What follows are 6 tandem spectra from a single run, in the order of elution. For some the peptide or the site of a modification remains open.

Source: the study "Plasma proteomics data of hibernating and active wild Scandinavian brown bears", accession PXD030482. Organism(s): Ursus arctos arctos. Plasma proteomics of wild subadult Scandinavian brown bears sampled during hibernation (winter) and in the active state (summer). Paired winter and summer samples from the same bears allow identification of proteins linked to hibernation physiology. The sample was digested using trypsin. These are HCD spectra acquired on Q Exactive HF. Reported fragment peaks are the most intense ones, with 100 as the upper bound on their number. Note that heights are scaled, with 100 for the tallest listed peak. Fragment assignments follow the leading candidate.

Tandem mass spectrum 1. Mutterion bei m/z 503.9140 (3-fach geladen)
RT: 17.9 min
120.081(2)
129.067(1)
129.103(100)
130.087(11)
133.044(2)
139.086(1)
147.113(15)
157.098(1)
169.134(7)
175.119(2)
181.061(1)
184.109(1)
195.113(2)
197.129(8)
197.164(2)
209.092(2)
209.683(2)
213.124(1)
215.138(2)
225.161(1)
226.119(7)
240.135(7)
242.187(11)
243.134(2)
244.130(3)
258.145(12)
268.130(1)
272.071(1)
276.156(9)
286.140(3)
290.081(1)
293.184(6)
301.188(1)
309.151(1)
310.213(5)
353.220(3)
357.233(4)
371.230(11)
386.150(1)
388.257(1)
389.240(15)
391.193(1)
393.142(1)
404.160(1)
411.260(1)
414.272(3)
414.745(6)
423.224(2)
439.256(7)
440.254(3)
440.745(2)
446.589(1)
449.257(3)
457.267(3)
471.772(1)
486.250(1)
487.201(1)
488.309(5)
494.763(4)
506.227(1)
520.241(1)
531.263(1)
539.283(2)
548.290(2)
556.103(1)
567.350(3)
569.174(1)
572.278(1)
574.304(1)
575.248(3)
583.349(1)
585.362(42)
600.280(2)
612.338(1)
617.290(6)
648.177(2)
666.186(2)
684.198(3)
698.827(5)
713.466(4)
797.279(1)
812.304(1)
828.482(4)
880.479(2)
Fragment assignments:
129.103 y1-H2O
130.087 y1-NH3
133.044 Imm-C(cam)
147.113 y1
169.134 int PV-CO
197.129 int PV
215.138 int LE-CO
225.161 b2-NH3
242.187 b2
243.134 int LE
244.130 int DK
258.145 y2-H2O
276.156 y2
293.184 y5(2+)
310.213 int PVL
353.220 b3-H2O
357.233 y6(2+)
371.230 b3
389.240 y3
404.160 int C(cam)DK
414.745 y7(2+)
439.256 int PVLE
440.254 int DKPV
486.250 y8-NH3(2+)
488.309 y4
494.763 y8(2+)
556.103 int EC(triox)C(cam)D
567.350 y5-H2O
569.174 int KEC(triox)C(cam)
585.362 y5
698.827 y11(2+)
797.279 b6
828.482 y7
Sequences that fit:
- LKEC(triox)C(cam)DKPVLEK (90%)
PTMs: trioxidation on C4 and carbamidomethylation on C5
Calculated monoisotopic mass: 1508.7215 Da
Mass error: -0.9 ppm
Share of listed intensity explained: 75%

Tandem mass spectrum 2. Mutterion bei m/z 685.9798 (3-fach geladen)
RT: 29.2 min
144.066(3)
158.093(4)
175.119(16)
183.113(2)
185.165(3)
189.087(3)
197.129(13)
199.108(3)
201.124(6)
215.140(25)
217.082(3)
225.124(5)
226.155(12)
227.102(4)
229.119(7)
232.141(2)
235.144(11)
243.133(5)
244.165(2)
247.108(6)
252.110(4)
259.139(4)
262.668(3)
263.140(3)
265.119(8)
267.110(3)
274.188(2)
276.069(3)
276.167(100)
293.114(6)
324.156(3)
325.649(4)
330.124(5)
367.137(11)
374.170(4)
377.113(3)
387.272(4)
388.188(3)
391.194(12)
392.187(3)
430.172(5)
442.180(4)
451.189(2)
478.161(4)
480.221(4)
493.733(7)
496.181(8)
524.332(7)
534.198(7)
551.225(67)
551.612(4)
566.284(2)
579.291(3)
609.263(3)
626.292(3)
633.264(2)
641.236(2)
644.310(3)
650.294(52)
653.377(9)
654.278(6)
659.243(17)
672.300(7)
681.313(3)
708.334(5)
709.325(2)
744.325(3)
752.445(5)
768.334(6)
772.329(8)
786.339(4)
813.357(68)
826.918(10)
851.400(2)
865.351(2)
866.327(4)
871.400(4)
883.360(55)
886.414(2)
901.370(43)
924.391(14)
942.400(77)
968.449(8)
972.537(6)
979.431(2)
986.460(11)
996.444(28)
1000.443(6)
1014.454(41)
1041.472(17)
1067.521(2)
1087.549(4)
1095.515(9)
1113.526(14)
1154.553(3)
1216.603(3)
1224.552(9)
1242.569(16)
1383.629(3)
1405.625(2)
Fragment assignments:
158.093 y1-NH3
175.119 y1
189.087 int DT-CO
201.124 int DL-CO
215.140 a2
217.082 int DT
225.124 b2-H2O
229.119 int DL
235.144 int YV-CO
243.133 b2
252.110 int HN
259.139 y2-NH3
263.140 int YV
265.119 int YE-CO
267.110 y4-H2O(2+)
276.167 y2
293.114 int YE
325.649 y5(2+)
367.137 int HND
374.170 y3-NH3
377.113 int C(cam)DT
388.188 b3-H2O
391.194 y3
430.172 int YEH
442.180 b7-H2O(2+)
451.189 b7(2+)
480.221 int HNDL
496.181 int EHND
534.198 y4-NH3
551.225 y4
626.292 y10-H2O(2+)
633.264 y5-NH3
650.294 y5
672.300 b5
768.334 b6-H2O
786.339 b6
813.357 y6
883.360 b7-H2O
901.370 b7
924.391 y7-H2O
942.400 y7
986.460 a8
996.444 b8-H2O
1014.454 b8
1041.472 y8
1095.515 b9-H2O
1113.526 b9
1154.553 y9
1224.552 b10-H2O
1242.569 b10
1383.629 y11
1405.625 b11
Sequences that fit:
- EIYEHNDLVEYVC(cam)DTR as its M+1 isotope (99%)
PTMs: carbamidomethylation on C13
Calculated monoisotopic mass: 2053.9051 Da
Share of listed intensity explained: 79%

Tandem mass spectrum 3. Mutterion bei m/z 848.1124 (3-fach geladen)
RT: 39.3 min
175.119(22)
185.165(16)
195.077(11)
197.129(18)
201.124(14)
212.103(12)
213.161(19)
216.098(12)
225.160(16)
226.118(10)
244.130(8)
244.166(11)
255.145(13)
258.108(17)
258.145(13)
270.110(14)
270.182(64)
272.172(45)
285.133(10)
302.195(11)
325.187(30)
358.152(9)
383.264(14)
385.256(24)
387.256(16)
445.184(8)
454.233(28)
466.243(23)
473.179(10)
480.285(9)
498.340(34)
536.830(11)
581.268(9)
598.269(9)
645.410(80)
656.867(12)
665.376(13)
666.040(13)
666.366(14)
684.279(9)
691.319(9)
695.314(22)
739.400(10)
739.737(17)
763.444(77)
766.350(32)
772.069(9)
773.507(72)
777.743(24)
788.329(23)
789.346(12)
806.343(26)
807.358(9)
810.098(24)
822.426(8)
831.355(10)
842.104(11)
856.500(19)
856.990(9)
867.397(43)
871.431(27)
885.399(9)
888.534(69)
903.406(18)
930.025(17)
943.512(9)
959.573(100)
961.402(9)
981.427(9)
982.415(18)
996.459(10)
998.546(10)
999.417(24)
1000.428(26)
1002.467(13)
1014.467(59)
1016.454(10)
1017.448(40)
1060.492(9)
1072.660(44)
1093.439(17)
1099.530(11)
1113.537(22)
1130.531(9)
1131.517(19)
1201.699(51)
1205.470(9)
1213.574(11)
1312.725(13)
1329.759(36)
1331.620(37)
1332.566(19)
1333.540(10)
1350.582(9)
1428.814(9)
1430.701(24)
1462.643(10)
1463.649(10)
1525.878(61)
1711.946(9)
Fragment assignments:
175.119 y1
195.077 b2-NH3
197.129 int VP
212.103 b2
244.130 int DK
255.145 y2-NH3
258.108 int QE
270.110 int PN(deam)G
272.172 y2
325.187 int PVQ
358.152 int GYH
385.256 y3
387.256 y6(2+)
454.233 int PVQE
473.179 int N(deam)GYH
480.285 y8(2+)
498.340 y4
536.830 y9(2+)
645.410 y5
656.867 y11-NH3(2+)
665.376 y11(2+)
684.279 b6
739.400 y19(3+)
739.737 y19(3+) isotope
763.444 y13(2+)
773.507 y6
777.743 y20(3+)
810.098 y21(3+)
831.355 b7
842.104 precursor-H2O(3+)
856.500 y15(2+)
885.399 b16(2+)
888.534 y7
930.025 y16(2+)
959.573 y8
998.546 y17(2+)
999.417 b9-H2O
1000.428 b9-NH3
1014.467 b18-NH3(2+)
1017.448 b9
1072.660 y9
1201.699 y10
1213.574 b11
1312.725 y11-NH3
1329.759 y11
1428.814 y12
1525.878 y13
Sequences that fit:
- NPN(deam)GYHFSVPVQELADKFIIPR (90%)
PTMs: deamidation on N3
Calculated monoisotopic mass: 2541.3016 Da
Mass error: +5.4 ppm
Share of listed intensity explained: 61%

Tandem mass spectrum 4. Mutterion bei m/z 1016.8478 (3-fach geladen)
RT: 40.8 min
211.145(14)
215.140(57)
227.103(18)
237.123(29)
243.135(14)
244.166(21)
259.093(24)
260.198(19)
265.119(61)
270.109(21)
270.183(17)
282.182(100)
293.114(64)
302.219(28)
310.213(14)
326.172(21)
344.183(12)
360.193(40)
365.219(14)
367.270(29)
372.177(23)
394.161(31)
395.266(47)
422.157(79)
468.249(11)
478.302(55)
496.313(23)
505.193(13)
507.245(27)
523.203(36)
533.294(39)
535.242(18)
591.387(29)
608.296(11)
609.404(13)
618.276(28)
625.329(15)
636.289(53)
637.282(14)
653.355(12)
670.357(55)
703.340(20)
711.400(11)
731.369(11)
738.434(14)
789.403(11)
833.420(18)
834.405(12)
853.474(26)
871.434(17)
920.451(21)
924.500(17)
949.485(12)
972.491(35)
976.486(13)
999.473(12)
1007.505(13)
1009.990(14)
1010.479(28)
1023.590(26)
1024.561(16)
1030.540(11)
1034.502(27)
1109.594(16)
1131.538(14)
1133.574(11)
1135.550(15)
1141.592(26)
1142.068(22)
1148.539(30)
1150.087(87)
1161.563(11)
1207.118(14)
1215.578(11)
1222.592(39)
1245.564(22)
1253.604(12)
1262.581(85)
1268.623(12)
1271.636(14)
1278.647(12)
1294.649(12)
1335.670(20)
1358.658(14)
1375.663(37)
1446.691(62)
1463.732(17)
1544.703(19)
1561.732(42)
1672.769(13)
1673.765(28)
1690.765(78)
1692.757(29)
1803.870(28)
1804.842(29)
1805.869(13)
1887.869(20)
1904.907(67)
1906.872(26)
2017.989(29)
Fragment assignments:
211.145 int LP
215.140 b2
237.123 int TY-CO
243.135 int EL
259.093 int EE
260.198 y2
265.119 int TY
282.182 int LPA
293.114 int YE
326.172 int TIE-H2O
344.183 int TIE
360.193 b3-H2O
372.177 int EEL
394.161 int TYE
395.266 int LPAI
422.157 int YEE
496.313 int PAIIT
507.245 b4
523.203 int TYEE
533.294 y5
535.242 int YEEL
608.296 a5
618.276 b5-H2O
636.289 b5
670.357 y6
731.369 b6-H2O
833.420 y7
920.451 y8
1030.540 b9
1034.502 y9
1148.539 y10
1150.087 y21(2+)
1245.564 y11-NH3
1262.581 y11
1335.670 y24(2+)
1375.663 y12
1446.691 y13
1544.703 y14-NH3
1561.732 y14
1672.769 y15-H2O
1673.765 y15-H2O isotope
1690.765 y15
1803.870 y16
1887.869 y17-NH3
1904.907 y17
2017.989 y18
Sequences that fit:
- ITYEELPAIITIEDAINNNSYHGSELK as its M+1 isotope (99%)
PTMs: none
Calculated monoisotopic mass: 3046.5135 Da
Share of listed intensity explained: 63%

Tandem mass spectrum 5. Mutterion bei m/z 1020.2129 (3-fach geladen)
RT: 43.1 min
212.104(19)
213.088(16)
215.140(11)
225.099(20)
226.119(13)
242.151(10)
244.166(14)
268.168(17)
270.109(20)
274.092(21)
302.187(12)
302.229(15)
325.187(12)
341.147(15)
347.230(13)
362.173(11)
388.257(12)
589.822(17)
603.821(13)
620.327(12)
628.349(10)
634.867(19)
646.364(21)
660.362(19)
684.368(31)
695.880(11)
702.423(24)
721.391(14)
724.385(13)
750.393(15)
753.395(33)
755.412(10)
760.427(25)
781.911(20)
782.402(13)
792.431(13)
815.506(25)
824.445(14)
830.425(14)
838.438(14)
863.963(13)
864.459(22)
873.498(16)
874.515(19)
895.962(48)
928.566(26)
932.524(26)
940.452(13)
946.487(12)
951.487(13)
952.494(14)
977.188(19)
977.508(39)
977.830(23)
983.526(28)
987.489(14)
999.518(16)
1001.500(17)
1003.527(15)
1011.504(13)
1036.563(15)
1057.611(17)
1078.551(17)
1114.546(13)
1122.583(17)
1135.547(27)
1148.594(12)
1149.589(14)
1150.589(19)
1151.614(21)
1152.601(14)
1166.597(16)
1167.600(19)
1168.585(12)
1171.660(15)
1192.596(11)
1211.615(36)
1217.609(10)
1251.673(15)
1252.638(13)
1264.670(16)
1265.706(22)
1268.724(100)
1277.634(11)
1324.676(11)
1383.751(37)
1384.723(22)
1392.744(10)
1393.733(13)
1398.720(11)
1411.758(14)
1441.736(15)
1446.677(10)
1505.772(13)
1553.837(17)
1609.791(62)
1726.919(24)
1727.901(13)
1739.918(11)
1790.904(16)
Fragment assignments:
215.140 y4-NH3(2+)
347.230 y3
760.427 y7
873.498 y8
1036.563 y9
1148.594 b21(2+)
1149.589 b11-NH3
1150.589 y10
1166.597 b11
1167.600 b11 isotope
1168.585 b22-NH3(2+)
1383.751 y25(2+)
1392.744 y12
1398.720 b26(2+)
Sequences that fit:
- MSALIQVHASQPSSLLEINYLGQEVSLK as its M+3 isotope (65%)

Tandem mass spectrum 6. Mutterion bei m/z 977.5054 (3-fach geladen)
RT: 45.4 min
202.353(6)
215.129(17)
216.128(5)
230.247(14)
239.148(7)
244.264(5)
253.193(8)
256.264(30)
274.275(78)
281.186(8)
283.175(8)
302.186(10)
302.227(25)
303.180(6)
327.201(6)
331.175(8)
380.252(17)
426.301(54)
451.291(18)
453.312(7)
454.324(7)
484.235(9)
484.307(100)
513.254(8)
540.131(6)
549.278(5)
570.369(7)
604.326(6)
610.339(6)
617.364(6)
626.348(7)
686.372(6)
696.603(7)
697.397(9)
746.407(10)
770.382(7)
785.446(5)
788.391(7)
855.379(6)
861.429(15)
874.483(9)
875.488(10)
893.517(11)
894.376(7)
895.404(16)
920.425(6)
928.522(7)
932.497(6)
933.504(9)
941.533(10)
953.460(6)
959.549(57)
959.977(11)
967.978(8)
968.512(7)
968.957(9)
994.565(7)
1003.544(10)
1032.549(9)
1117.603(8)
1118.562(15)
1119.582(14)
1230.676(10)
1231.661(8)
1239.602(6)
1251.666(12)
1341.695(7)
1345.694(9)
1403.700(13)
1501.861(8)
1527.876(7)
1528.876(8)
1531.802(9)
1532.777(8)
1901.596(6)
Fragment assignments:
617.364 y5
626.348 b11(2+)
697.397 b6
746.407 y6
874.483 y7
875.488 y7 isotope
893.517 b8
959.977 y15-NH3(2+)
994.565 b9
1003.544 y8
1230.676 y10
1251.666 b11
1345.694 y11
1531.802 y12
Sequences that fit:
- LREQIGPVTQEFWDNLEKETEVLR as its M+1 isotope (60%)
- LREQIGPVTQEFWDN(deam)LEKETEVLR (15%)
A deamidated peptide is hard to tell from a heavier isotope of the unmodified one.